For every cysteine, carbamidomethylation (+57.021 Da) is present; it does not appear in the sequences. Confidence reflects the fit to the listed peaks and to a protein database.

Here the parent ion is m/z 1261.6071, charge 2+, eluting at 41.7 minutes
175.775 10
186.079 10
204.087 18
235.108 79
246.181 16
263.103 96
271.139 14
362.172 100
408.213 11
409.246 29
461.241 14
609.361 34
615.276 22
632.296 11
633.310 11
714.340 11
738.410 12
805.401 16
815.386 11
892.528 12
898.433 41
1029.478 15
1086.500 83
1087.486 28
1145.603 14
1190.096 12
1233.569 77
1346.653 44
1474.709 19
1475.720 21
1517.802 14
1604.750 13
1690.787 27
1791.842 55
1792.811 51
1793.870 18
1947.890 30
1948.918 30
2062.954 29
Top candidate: DFVVNGVTSEQLFGMCESLYVK
How sure: almost certain, 99%
Runners-up: none close
Chemical formula: C112H172N26O36S2 | Precursor mass error: +5.1 ppm | Matched intensity: 71% | Backbone bonds with an ion: 15 of 21 | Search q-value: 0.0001
Identified fragments:
246.181 → y2 +VK
409.246 → y3 +Y
609.361 → y5 +SL
738.410 → y6 +E
898.433 → y7 +C
1029.478 → y8 +M
1086.500 → y9 +G
1233.569 → y10 +F
1346.653 → y11 +L
1474.709 → y12 +Q
1690.787 → y14 +SE
1791.842 → y15 +T
263.103 → b2 +DF
362.172 → b3 +V
461.241 → b4 +V
615.276 → b6-NH3
714.340 → b7-NH3
815.386 → b8-NH3
1475.720 → b14-H2O
235.108 → a2
271.139 → VNG internal

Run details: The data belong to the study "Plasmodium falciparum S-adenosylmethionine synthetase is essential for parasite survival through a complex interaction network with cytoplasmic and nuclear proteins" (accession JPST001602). Conditions of this sample: organism: Plasmodium falciparum; strain: NF54; extract: streptavidin pull-down of biotinylated proteins; method: nanoLC-MS/MS Orbitrap Exploris 480 DDA positive mode. Enzyme used for proteolysis: trypsin. Fragmentation by HCD.